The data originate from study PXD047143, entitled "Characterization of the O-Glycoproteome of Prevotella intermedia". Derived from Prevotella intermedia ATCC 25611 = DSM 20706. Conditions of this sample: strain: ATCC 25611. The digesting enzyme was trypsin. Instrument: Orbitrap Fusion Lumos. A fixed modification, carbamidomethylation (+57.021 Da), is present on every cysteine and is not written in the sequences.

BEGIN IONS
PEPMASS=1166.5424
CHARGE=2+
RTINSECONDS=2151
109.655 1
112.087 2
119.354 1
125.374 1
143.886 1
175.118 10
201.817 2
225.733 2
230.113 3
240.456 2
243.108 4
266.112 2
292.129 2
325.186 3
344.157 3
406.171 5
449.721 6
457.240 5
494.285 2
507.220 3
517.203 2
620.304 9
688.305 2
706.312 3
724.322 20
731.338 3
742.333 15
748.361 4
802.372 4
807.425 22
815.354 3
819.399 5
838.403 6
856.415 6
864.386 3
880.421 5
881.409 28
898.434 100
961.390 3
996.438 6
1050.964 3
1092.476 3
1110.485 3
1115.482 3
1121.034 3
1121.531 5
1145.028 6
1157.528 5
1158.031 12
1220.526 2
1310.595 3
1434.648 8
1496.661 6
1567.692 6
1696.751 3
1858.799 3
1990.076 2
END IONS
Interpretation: ITQNYQAGESLNDPFCYRR - probable
PTMs: only the fixed ones
Chemical formula: C100H150N30O33S
Theoretical neutral mass: 2331.0702 Da
Intensity explained: 70%
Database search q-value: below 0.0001
Stretches of unproven order: I1-N4, G8-D13, P14-C16, Y17-R18
Ion assignments:
112.087  immonium R-NH3
175.118  y1
230.113  TQ internal
243.108  QN internal
292.129  YQ internal
325.186  b3-H2O
344.157  TQN internal
406.171  QNY internal
457.240  b4
494.285  y3
507.220  TQNY internal
620.304  b5
724.322  PFCYR internal
731.338  b6-NH3
748.361  b6
802.372  b7-NH3
819.399  b7
881.409  y6-NH3
898.434  y6
996.438  y7-NH3
1050.964  y17-NH3 2+
1110.485  y8-NH3
1157.528  precursor-H2O 2+
1158.031  precursor-NH3 2+
1310.595  y10-NH3
1434.648  b13
1496.661  y12-NH3
1567.692  y13-NH3
1858.799  y15-NH3